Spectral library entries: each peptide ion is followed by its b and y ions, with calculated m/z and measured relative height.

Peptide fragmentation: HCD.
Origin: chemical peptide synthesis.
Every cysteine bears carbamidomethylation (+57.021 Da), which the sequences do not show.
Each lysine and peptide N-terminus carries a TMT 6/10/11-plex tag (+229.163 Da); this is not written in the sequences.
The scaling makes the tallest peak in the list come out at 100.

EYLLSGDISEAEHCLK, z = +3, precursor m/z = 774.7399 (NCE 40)
mass:359.2128, intensity:41, label:b1; mass:376.2757, intensity:90, label:y1; mass:393.7283, intensity:20, label:y4++;
mass:489.3598, intensity:61, label:y2; mass:493.7682, intensity:2, label:y6++; mass:522.2761, intensity:51, label:b2;
mass:635.3602, intensity:88, label:b3; mass:649.3904, intensity:90, label:y3; mass:748.4443, intensity:68, label:b4;
mass:786.4493, intensity:27, label:y4; mass:835.4763, intensity:17, label:b5; mass:892.4977, intensity:7, label:b6;
mass:915.4919, intensity:10, label:y5; mass:986.5291, intensity:10, label:y6; mass:1007.5247, intensity:100, label:b7;
mass:1120.6088, intensity:10, label:b8; mass:1202.6036, intensity:5, label:y8; mass:1207.6407, intensity:5, label:b9;
mass:1336.6833, intensity:5, label:b10; mass:1407.7205, intensity:2, label:b11; mass:1536.7631, intensity:5, label:b12

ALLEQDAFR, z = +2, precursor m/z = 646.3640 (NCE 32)
mass:175.1190, intensity:41, label:y1; mass:301.2073, intensity:33, label:b1; mass:322.1874, intensity:5, label:y2;
mass:393.2245, intensity:100, label:y3; mass:414.2914, intensity:32, label:b2; mass:508.2514, intensity:4, label:y4;
mass:527.3754, intensity:33, label:b3; mass:636.3100, intensity:22, label:y5; mass:656.4180, intensity:36, label:b4;
mass:765.3526, intensity:13, label:y6; mass:784.4766, intensity:10, label:b5; mass:878.4366, intensity:20, label:y7;
mass:899.5035, intensity:79, label:b6; mass:970.5406, intensity:25, label:b7; mass:991.5208, intensity:23, label:y8;
mass:1117.6091, intensity:12, label:b8

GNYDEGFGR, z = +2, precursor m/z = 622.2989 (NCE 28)
mass:175.1190, intensity:11, label:y1; mass:232.1404, intensity:3, label:y2; mass:287.1917, intensity:3, label:b1;
mass:401.2346, intensity:6, label:b2; mass:436.2303, intensity:32, label:y4; mass:564.2979, intensity:11, label:b3;
mass:565.2729, intensity:100, label:y5; mass:679.3249, intensity:91, label:b4; mass:808.3675, intensity:25, label:b5;
mass:843.3632, intensity:4, label:y7; mass:865.3889, intensity:9, label:b6; mass:1012.4573, intensity:8, label:b7;
mass:1069.4788, intensity:7, label:b8

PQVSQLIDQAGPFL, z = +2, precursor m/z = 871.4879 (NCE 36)
mass:132.1019, intensity:2, label:y1; mass:279.1703, intensity:32, label:y2; mass:376.2231, intensity:55, label:y3;
mass:433.2445, intensity:22, label:y4; mass:455.2816, intensity:25, label:b2; mass:504.2816, intensity:3, label:y5;
mass:554.3500, intensity:40, label:b3; mass:641.3820, intensity:23, label:b4; mass:769.4406, intensity:86, label:b5;
mass:882.5247, intensity:100, label:b6; mass:995.6087, intensity:45, label:b7; mass:1110.6356, intensity:62, label:b8;
mass:1238.6942, intensity:32, label:b9; mass:1309.7313, intensity:20, label:b10; mass:1366.7528, intensity:24, label:b11

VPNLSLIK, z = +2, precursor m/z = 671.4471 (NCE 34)
mass:329.2386, intensity:100, label:b1; mass:376.2757, intensity:22, label:y1; mass:426.2914, intensity:1, label:b2;
mass:489.3598, intensity:12, label:y2; mass:507.3315, intensity:6, label:y7++; mass:540.3343, intensity:3, label:b3;
mass:602.4438, intensity:7, label:y3; mass:653.4184, intensity:3, label:b4; mass:689.4759, intensity:13, label:y4;
mass:740.4504, intensity:3, label:b5; mass:802.5599, intensity:5, label:y5; mass:853.5345, intensity:4, label:b6;
mass:916.6029, intensity:2, label:y6; mass:966.6185, intensity:4, label:b7; mass:1013.6556, intensity:65, label:y7

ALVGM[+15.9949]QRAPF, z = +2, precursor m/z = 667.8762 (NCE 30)
mass:263.1390, intensity:100, label:y2; mass:301.2073, intensity:72, label:b1; mass:334.1761, intensity:16, label:y3;
mass:414.2914, intensity:69, label:b2; mass:490.2773, intensity:7, label:y4; mass:501.2918, intensity:76, label:b7++;
mass:513.3598, intensity:67, label:b3; mass:517.7762, intensity:5, label:y9++; mass:536.8104, intensity:60, label:b8++;
mass:570.3813, intensity:18, label:b4; mass:585.3367, intensity:10, label:b9++; mass:618.3358, intensity:18, label:y5;
mass:717.4167, intensity:17, label:b5; mass:822.3927, intensity:31, label:y7; mass:921.4611, intensity:21, label:y8;
mass:1034.5452, intensity:19, label:y9

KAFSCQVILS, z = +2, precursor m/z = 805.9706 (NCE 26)
mass:219.1339, intensity:3, label:y2; mass:526.8018, intensity:2, label:b5++; mass:587.4281, intensity:1, label:b1;
mass:590.8311, intensity:38, label:b6++; mass:640.3653, intensity:100, label:b7++; mass:696.9073, intensity:99, label:b8++;
mass:753.4493, intensity:37, label:b9++; mass:1180.6549, intensity:1, label:b6; mass:1279.7233, intensity:2, label:b7